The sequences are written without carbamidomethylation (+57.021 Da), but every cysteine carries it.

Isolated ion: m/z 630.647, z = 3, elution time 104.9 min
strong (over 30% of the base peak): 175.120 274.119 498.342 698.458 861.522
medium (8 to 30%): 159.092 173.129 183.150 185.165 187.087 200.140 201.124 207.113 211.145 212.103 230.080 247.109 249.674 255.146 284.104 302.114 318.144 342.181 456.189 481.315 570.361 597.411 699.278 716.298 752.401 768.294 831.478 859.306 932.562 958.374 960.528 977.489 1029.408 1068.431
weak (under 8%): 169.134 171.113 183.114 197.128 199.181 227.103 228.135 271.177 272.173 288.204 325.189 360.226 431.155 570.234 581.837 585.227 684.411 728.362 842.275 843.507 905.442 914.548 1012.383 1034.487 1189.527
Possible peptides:
1. NPGWDECVAYTVPLIR [secure]
Calculated mass: 1888.9142 Da | Backbone bonds with an ion: 11 of 15 | Neutral mass: 1888.919 Da | Stretches of unproven order: N1-P2, G3-D5, P13-L14
Fragment annotation: 159.092 -> W immonium; 169.134 -> VP-CO internal; 171.113 -> VA internal; 173.129 -> TV-CO internal; 175.120 -> y1; 183.114 -> TV-H2O internal; 183.150 -> PL-CO internal; 197.128 -> VP internal; 201.124 -> TV internal; 211.145 -> PL internal; 212.103 -> b2; 249.674 -> y4++; 271.177 -> y2-NH3; 274.119 -> WD-CO internal; 288.204 -> y2; 302.114 -> WD internal; 431.155 -> WDE internal; 456.189 -> PGWD internal; 481.315 -> y4-NH3; 498.342 -> y4; 570.234 -> b5; 597.411 -> y5; 698.458 -> y6; 699.278 -> b6; 842.275 -> b7-NH3; 843.507 -> y7-H2O; 859.306 -> b7; 861.522 -> y7; 914.548 -> y8-H2O; 932.562 -> y8; 958.374 -> b8; 1012.383 -> b9-NH3; 1029.408 -> b9

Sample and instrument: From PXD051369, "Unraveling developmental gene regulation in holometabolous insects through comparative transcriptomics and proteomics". This sample is of Bombyx mori origin. The proteins were cleaved with trypsin. Run on Orbitrap Exploris 480, fragmented with HCD.